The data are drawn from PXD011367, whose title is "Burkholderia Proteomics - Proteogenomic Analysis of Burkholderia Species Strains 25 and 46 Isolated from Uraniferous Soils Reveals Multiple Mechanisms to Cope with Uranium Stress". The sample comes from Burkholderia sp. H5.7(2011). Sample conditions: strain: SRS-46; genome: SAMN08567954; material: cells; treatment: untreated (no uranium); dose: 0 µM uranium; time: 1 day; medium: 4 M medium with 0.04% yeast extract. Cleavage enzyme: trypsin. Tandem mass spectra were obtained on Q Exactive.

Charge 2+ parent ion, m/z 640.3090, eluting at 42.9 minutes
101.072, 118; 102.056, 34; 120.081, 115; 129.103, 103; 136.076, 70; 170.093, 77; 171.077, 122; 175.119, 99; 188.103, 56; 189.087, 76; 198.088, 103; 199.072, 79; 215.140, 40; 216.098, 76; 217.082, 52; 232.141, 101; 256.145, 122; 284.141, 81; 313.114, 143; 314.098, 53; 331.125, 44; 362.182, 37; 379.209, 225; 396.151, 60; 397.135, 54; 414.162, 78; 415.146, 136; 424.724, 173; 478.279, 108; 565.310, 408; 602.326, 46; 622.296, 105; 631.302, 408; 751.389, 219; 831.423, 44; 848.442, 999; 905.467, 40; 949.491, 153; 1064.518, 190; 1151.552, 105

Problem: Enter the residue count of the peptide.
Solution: Residue count: 11.

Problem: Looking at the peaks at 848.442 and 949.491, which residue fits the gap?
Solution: The gap is 101.049, which matches threonine (T), residue mass 101.048.

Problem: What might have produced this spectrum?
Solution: {"QSDTPWSVFGR": "99%"}

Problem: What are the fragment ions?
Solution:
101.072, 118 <a1+>; 102.056, 34 <unassigned>; 120.081, 115 <F immonium>; 129.103, 103 <unassigned>; 136.076, 70 <unassigned>; 170.093, 77 <unassigned>; 171.077, 122 <unassigned>; 175.119, 99 <y1+>; 188.103, 56 <a2+>; 189.087, 76 <int DT-CO>; 198.088, 103 <b2-H2O+>; 199.072, 79 <b2-NH3+>; 215.140, 40 <unassigned>; 216.098, 76 <b2+>; 217.082, 52 <int DT>; 232.141, 101 <y2+>; 256.145, 122 <int PW-CO>; 284.141, 81 <int PW>; 313.114, 143 <b3-H2O+>; 314.098, 53 <b3-NH3+>; 331.125, 44 <b3+>; 362.182, 37 <y3-NH3+>; 379.209, 225 <y3+>; 396.151, 60 <unassigned>; 397.135, 54 <unassigned>; 414.162, 78 <b4-H2O+>; 415.146, 136 <b4-NH3+>; 424.724, 173 <y7++>; 478.279, 108 <y4+>; 565.310, 408 <y5+>; 602.326, 46 <unassigned>; 622.296, 105 <unassigned>; 631.302, 408 <prec-H2O++>; 751.389, 219 <y6+>; 831.423, 44 <y7-NH3+>; 848.442, 999 <y7+>; 905.467, 40 <unassigned>; 949.491, 153 <y8+>; 1064.518, 190 <y9+>; 1151.552, 105 <y10+>

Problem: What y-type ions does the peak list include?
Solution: y1, y2, y3, y4, y5, y6, y7, y8, y9 and y10.